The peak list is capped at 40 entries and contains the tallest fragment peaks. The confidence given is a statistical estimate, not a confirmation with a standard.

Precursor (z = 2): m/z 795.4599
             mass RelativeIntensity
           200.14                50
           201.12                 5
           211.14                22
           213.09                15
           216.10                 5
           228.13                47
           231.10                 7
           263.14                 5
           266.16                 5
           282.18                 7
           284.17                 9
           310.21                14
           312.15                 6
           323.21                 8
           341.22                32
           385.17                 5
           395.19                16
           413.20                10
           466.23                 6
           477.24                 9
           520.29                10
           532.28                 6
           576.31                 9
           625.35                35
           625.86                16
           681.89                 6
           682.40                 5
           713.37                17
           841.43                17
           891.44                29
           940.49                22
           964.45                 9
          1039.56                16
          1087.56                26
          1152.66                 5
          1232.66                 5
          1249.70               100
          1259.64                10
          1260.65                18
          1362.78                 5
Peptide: NLLPIVVQHVAGSSR (high)
Mods: none
Precursor mass error: +0.2 ppm
Share of listed intensity explained: 63%
Backbone bonds with an ion: 9 of 14
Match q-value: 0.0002
From protein: Myb-binding protein 1A (Mybbp1a, O35821)
Residues: 1008-1022
Protein's organism: Rattus norvegicus
What each peak is:
477.24 y5
576.31 y6
713.37 y7
841.43 y8
940.49 y9
1039.56 y10
520.29 y10 2+
1152.66 y11
1249.70 y12
625.35 y12 2+
1362.78 y13
681.89 y13 2+
228.13 b2
341.22 b3
1232.66 y12-NH3
323.21 b3-H2O
200.14 a2
310.21 internal PIV

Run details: Sample source (organism): Rattus norvegicus. Peptides were generated by digestion with trypsin. MS/MS acquired on Q Exactive HF-X.